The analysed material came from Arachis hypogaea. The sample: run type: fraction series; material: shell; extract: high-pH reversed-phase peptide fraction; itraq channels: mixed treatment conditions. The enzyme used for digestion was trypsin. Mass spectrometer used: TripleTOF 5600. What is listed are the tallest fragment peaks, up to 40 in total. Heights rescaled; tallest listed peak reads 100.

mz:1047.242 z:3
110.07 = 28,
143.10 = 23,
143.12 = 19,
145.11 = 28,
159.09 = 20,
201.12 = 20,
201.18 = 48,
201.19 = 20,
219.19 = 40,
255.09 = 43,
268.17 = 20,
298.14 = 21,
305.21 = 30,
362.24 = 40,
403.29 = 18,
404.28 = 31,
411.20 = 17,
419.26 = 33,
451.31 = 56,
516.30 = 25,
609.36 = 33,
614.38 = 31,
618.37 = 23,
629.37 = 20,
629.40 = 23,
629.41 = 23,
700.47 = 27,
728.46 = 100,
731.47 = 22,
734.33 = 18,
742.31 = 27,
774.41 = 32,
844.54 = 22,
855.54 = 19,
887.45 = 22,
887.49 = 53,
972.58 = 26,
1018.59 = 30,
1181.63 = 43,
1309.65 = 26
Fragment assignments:
ion	m/z
imm(H)	110.07
imm(W)	159.09
internal-PGL	268.17
b1	362.24
b3	516.30
y2	614.38
b4	629.40
a5	700.47
b5	728.46
y5	1018.59
y6	1181.63
Candidates:
#1 (itraq8)-GPGLVPLLGIDVWEHAYYLQYK(itraq8) (confidence 90%)
PTMs: an iTRAQ 8-plex tag on the N-terminus and an iTRAQ 8-plex tag on K22; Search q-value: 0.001; Residues whose order the peaks leave open: P2-G3, P6-A16, Y18-Q20, Y21-K22